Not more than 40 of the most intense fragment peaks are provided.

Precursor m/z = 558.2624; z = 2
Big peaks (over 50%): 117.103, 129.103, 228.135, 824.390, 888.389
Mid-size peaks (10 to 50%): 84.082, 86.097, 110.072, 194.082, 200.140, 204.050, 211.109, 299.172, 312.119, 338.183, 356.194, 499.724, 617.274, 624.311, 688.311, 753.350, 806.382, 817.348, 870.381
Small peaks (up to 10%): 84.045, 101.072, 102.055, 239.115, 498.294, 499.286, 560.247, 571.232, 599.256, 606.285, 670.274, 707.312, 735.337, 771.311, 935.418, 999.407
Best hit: VQAEAGGM[Oxidation]HTV
Confidence: confident
Not ruled out: none in contention
Mass error: +2.3 ppm
Backbone bonds with an ion: 7 of 10
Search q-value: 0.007
Protein: Regulator of chromosome condensation (RCC1, P18754)
Protein positions: 70-80
Organism: Homo sapiens
Measured neutral mass: 1114.510 Da
Residues whose order the peaks leave open: V1-Q2, G7-M8, H9-T10
Peak annotations: imm. E-H2O 84.045, imm. Q 101.072, imm. E 102.055, imm. H 110.072, a2 200.140, b2-NH3 211.109, b2 228.135, int. HT 239.115, b3 299.172, y3-H2O 338.183, y3 356.194, b10^2 499.724, y5 560.247, y6 617.274, y7-CH4SO 624.311, y7 688.311, y8-CH4SO 753.350, y8 817.348, y9-CH4SO 824.390, y9-H2O 870.381, y9 888.389

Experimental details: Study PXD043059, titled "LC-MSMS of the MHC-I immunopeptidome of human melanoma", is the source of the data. Sample from Homo sapiens. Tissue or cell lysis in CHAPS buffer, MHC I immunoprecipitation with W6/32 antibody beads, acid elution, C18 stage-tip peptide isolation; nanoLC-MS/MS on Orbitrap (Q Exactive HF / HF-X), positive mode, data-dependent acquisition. Sample conditions: extract: MHC class I immunoprecipitated peptides. Protease digestion: not performed.